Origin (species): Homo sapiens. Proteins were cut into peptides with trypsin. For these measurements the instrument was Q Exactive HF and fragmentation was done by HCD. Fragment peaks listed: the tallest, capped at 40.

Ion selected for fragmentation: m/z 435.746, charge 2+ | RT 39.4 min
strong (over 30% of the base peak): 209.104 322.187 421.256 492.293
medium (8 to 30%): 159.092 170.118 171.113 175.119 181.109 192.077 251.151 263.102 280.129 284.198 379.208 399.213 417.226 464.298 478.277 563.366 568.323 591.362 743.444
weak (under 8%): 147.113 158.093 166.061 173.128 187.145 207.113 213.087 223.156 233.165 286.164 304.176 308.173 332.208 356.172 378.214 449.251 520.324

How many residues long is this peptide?
Number of residues: 8.

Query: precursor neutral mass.
The neutral mass is 869.477 Da, from (m/z − 1.00728) × 2.

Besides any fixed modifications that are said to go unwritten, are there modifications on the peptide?
No, nothing to report.

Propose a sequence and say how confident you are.
* AHLVAVFN (prob. 0.98)

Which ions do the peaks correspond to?
mz,ion
171.113,internal VA
181.109,a2
209.104,b2
223.156,internal HL-CO
251.151,internal HL
263.102,y2-NH3
280.129,y2
284.198,internal LVA
304.176,b3-H2O
322.187,b3
421.256,b4
464.298,a5
492.293,b5
563.366,a6
591.362,b6

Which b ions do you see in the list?
b2, b3, b4, b5 and b6.